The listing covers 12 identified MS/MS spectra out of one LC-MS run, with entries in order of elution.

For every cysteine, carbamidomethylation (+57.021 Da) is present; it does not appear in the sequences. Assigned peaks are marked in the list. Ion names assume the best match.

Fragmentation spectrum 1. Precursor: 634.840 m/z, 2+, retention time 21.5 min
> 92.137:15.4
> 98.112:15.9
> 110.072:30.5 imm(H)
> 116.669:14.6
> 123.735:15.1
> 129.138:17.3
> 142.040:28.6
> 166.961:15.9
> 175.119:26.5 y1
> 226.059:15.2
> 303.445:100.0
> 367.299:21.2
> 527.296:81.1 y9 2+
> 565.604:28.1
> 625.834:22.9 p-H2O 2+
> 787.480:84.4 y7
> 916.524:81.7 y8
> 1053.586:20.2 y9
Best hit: NTHETAQAIKR
Confidence: high
Mods: none
Protein: Large ribosomal subunit protein uL22 (Dvir\GJ16610, B4M6M3)
Location: 28-38

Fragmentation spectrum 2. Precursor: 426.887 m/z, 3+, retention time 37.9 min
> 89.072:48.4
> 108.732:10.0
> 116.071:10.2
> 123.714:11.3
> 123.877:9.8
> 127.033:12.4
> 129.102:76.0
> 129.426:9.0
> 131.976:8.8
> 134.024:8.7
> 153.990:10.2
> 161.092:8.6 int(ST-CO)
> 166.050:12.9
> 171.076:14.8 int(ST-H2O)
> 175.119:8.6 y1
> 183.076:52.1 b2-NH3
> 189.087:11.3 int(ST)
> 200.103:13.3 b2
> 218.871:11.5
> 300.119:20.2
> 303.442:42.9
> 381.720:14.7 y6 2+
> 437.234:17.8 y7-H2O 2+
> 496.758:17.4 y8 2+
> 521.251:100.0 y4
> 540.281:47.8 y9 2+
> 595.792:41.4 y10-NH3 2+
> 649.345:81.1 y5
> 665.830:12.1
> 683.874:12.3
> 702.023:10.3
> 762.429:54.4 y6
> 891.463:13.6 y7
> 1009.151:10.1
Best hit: AQSTEIKSQMR
Confidence: very high
Mods: none
Protein: Exosome complex component 10 homolog (Dvir\GJ23053, B4M173)
Location: 866-876

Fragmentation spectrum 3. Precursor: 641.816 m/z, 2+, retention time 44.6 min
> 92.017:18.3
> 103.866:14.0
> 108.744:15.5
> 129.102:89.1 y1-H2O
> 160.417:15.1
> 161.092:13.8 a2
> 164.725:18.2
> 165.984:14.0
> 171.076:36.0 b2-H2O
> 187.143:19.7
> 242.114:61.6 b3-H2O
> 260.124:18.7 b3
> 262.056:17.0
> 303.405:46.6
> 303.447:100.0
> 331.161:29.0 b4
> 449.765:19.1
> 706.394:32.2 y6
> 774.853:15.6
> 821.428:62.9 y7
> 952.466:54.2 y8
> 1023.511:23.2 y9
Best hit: TSAAMDANFARK
Confidence: high
Mods: none
Protein: CBF1-interacting co-repressor CIR N-terminal domain-containing protein (Dvir\GJ17378, B4LUU1)
Location: 490-501

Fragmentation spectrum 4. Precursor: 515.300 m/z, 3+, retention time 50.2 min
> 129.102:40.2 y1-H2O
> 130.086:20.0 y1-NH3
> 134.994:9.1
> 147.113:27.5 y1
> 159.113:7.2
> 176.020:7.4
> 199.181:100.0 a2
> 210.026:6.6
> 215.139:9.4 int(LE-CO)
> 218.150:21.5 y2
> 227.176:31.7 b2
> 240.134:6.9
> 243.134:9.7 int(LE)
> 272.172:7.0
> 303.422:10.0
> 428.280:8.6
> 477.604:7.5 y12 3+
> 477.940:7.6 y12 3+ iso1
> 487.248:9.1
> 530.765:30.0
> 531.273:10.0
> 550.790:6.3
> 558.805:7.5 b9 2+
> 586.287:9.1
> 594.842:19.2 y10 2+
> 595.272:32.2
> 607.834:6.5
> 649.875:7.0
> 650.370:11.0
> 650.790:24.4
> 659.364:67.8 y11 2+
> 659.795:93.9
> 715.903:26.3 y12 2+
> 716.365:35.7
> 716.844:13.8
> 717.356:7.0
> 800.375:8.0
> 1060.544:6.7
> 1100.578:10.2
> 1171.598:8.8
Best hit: LLEKYRPESPLAK
Confidence: very high
Mods: none
Protein: 60S ribosomal protein L7a (Dvir\GJ16679, B4M825)
Location: 103-115

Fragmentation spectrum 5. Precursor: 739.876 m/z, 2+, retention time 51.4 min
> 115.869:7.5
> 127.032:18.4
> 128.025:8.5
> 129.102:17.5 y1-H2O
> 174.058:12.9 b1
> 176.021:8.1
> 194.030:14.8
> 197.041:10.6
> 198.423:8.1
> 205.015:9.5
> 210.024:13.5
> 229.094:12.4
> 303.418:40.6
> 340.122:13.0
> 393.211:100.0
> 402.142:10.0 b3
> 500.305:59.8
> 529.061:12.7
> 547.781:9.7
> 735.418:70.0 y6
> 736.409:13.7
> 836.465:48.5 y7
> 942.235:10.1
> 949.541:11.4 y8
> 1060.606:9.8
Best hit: [+42.0106]-MNNQLTPATYRK
Confidence: high
Mods: acetylation on the N-terminus
Protein: C2H2-type domain-containing protein (Dvir\GJ13882, B4LHB7)
Location: 1-12

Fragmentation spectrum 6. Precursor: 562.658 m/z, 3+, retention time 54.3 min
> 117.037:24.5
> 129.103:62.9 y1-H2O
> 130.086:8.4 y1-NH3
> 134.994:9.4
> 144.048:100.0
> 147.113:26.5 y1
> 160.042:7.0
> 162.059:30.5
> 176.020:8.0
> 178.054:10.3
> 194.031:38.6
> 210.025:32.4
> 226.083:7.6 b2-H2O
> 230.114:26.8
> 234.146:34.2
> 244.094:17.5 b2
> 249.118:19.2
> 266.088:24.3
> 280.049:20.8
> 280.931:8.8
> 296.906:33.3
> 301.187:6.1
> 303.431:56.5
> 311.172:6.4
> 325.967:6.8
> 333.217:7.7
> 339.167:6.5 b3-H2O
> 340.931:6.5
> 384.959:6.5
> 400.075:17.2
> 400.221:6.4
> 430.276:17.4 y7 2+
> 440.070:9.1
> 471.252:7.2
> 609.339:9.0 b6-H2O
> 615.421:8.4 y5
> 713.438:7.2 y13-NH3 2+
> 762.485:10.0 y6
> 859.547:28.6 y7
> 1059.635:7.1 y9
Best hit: ENIAKAAEPFNKIIK
Confidence: high
Mods: none
Protein: Large ribosomal subunit protein uL13 (Dvir\GJ11043, B4M520)
Location: 185-199

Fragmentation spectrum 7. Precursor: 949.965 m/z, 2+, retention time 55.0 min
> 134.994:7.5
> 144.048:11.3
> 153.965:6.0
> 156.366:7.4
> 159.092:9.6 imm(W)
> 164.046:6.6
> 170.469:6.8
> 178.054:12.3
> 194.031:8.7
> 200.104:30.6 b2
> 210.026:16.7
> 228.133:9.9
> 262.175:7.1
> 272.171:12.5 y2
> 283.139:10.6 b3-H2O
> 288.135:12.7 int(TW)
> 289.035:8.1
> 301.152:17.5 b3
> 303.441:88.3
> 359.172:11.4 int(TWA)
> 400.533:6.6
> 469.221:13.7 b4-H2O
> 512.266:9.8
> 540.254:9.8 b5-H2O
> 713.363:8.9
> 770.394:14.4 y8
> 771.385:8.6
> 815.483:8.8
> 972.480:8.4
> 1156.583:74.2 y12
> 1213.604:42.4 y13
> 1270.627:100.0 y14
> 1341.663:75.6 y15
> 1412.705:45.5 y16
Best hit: AQTWAAGGPSTTGPVGGMPR
Confidence: very high
Mods: none
Protein: RRM domain-containing protein (Dvir\GJ21323, B4LRP0)
Location: 339-358

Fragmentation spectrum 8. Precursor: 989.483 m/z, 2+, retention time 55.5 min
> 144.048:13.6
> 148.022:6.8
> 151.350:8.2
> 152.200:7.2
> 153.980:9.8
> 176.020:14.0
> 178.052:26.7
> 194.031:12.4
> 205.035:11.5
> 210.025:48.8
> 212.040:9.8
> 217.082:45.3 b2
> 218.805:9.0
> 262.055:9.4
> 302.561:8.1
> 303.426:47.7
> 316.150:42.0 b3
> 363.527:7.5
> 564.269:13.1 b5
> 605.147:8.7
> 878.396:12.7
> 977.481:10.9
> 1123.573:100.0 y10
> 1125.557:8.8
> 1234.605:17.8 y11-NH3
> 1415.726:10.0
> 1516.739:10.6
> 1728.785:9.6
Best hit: SEVFTYQPEADNTLHVK
Confidence: high
Mods: none
Protein: Nucleolar protein 58 (Dvir\GJ17567, B4LRP1)
Location: 424-440

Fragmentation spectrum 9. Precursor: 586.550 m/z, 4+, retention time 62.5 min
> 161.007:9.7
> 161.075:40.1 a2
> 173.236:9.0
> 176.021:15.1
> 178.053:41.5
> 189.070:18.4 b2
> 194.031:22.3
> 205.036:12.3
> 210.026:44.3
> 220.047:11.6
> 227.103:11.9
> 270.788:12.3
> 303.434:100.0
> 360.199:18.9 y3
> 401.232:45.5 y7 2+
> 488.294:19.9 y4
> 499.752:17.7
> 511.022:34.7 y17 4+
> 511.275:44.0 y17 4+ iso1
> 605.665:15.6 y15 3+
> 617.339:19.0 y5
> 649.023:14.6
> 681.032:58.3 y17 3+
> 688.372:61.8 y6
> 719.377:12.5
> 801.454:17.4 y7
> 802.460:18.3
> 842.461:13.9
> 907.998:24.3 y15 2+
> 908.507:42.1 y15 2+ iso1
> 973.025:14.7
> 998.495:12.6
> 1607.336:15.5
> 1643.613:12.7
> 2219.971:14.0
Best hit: GMNPELERLMELELAEKQGR
Confidence: high
Mods: none
Protein: M-phase phosphoprotein 6 (Dvir\GJ16137, B4MDN7)
Location: 75-94

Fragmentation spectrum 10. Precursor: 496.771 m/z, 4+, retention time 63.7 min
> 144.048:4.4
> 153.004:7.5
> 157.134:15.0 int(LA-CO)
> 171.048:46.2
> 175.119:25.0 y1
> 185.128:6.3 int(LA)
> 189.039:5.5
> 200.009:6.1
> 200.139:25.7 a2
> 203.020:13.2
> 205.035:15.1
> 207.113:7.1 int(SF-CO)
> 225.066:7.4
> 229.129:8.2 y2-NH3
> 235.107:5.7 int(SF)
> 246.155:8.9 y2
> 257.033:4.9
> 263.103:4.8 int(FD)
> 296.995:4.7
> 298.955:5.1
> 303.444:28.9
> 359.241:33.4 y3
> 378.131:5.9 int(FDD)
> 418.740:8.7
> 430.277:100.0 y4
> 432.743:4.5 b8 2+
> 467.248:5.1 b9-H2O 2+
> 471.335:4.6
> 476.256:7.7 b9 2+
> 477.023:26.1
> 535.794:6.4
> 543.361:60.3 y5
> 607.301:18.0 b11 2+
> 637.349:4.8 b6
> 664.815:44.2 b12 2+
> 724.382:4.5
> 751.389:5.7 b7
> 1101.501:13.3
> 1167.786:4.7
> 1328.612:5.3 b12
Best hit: NIKHSGNISFDDILAIAR
Confidence: very high
Mods: none
Protein: Large ribosomal subunit protein uL11 (Dvir\GJ20445, B4LP07)
Location: 97-114

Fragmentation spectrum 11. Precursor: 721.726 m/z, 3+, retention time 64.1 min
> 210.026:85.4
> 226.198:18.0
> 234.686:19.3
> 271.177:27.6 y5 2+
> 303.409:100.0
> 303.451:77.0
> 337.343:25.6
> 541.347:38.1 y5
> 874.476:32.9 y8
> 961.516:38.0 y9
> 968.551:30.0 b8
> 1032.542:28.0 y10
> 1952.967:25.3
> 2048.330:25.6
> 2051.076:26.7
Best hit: KLLHVFETYASGEFPLGVR
Confidence: high
Mods: none
Protein: Ribosomal RNA processing protein 1 homolog (Dvir\GJ18264, B4M977)
Location: 353-371

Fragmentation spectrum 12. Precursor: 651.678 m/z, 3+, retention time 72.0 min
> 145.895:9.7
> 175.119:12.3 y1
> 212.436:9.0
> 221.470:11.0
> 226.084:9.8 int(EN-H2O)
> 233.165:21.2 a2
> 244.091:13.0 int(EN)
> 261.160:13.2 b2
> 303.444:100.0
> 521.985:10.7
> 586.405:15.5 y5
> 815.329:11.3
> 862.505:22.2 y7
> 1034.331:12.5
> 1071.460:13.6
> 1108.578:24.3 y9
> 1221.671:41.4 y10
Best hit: IFENEVLDMFELGIKR
Confidence: high
Mods: none
Protein: Ribosome production factor 2 homolog (Dvir\GJ22542, B4M0W7)
Location: 107-122

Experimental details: Source species: Drosophila virilis. FLAG pull-down; on-bead trypsin digestion, reduction, alkylation, desalting; Ultimate 3000 nanoLC, 15 cm ReproSil C18-AQ column, 50-min acetonitrile gradient; Q Exactive HF, data-dependent top-10 acquisition, label-free. Proteolysis was carried out with trypsin. Instrument: Q Exactive HF (fragmentation by HCD).